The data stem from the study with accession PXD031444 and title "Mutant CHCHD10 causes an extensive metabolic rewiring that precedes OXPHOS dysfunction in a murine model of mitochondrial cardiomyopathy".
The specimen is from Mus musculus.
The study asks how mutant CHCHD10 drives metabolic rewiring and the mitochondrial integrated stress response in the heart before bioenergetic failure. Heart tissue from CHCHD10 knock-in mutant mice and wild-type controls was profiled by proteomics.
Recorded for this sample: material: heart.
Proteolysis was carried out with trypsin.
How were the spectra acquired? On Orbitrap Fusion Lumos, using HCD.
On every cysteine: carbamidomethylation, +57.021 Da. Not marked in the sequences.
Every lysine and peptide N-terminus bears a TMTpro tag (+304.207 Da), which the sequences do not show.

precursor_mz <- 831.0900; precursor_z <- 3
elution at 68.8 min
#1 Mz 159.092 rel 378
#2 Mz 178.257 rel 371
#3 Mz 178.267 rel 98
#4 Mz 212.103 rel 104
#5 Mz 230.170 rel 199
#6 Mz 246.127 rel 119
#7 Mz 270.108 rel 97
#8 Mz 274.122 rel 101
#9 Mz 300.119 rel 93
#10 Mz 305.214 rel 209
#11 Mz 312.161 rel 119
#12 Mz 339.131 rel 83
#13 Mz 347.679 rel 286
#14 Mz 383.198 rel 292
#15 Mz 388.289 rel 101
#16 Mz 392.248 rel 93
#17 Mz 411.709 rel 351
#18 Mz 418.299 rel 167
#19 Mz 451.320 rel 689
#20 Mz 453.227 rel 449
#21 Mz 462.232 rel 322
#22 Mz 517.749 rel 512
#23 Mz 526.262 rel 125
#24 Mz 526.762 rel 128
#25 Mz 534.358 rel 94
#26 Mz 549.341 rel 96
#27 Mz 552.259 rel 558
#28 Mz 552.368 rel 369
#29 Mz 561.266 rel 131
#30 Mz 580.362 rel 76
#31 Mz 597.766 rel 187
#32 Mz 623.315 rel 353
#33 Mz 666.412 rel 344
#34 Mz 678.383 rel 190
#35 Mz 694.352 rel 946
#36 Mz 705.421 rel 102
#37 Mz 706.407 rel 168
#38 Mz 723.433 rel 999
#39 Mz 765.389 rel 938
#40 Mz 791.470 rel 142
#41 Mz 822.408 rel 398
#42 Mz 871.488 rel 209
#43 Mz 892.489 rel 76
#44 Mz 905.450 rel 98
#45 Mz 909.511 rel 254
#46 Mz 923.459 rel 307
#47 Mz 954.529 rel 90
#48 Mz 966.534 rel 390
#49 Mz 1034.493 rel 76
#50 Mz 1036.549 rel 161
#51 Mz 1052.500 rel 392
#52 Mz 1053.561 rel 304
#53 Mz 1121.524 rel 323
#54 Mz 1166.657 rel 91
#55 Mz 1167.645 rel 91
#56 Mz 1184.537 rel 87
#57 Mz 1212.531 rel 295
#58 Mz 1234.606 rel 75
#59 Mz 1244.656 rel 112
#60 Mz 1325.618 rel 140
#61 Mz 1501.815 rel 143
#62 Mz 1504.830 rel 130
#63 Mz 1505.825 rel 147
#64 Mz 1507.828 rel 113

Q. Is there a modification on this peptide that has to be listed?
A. None to report.

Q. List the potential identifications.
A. SCAAAGTECLISGWGNTK [0.99]

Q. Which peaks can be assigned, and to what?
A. 451.320 [y1+]; 552.368 [y2+]; 666.412 [y3+]; 723.433 [y4+]; 909.511 [y5+]; 966.534 [y6+]; 1053.561 [y7+]; 1166.657 [y8+]; 392.248 [b1+]; 623.315 [b3+]; 694.352 [b4+]; 765.389 [b5+]; 822.408 [b6+]; 923.459 [b7+]; 1052.500 [b8+]; 1212.531 [b9+]; 1325.618 [b10+]; 534.358 [y2-H2O+]; 705.421 [y4-H2O+]; 706.407 [y4-NH3+]; 892.489 [y5-NH3+]; 1036.549 [y7-NH3+]; 905.450 [b7-H2O+]; 1034.493 [b8-H2O+]; 1184.537 [a9+]; 246.127 [internal CL-CO]; 274.122 [internal CL]; 159.092 [W immonium]; 305.214 [cleaved tag]
Apparently also in the isolation window: LMEIYQEK (2+, m/z 831.47): 549.341 [b2+]; 580.362 [y2+]; 678.383 [b3+]; 791.470 [b4+]; 871.488 [y4+]; 954.529 [b5+]; 1244.656 [y7+]